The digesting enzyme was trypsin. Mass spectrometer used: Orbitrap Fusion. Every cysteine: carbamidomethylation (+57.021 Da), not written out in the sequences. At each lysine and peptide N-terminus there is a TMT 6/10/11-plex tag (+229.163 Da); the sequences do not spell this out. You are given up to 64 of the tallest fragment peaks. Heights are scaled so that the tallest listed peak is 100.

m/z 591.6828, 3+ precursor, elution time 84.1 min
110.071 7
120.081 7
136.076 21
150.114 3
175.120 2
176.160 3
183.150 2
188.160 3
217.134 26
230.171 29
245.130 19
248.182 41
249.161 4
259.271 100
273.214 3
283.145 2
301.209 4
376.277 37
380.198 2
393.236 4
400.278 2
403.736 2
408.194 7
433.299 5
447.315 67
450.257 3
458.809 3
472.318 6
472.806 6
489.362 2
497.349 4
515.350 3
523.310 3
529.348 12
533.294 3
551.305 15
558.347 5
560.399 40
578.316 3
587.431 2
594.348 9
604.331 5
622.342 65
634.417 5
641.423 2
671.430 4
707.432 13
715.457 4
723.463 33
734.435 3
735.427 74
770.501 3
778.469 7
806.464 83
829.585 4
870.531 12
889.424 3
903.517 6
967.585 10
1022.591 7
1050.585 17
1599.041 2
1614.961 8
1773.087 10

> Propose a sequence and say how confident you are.
YGTALAPFYLAK, 0.99

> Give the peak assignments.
{"b_6": 806.464, "b_5": 735.427, "y_2": 447.315, "b_4": 622.342, "y_3": 560.399, "y_1": 376.277, "y_4": 723.463, "tag ion": 230.171, "internal PF-CO": 217.134, "Imm-Y": 136.076, "internal PF": 245.130, "b_8": 1050.585, "b_3": 551.305, "a_5": 707.432, "y_5": 870.531, "y_6": 967.585, "a_4": 594.348, "internal PFY": 408.194, "Imm-F": 120.081, "a_6": 778.469, "a_8": 1022.591, "b_7": 903.517, "b_4-H2O": 604.331, "b_1": 393.236, "b_2": 450.257, "a_3": 523.310, "b_3-H2O": 533.294}

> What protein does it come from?
Methylthioribose-1-phosphate isomerase (mtnA, O31662), residues 170 to 181.

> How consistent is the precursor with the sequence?
Against the calculated m/z of 591.6832, the error is -0.7 ppm.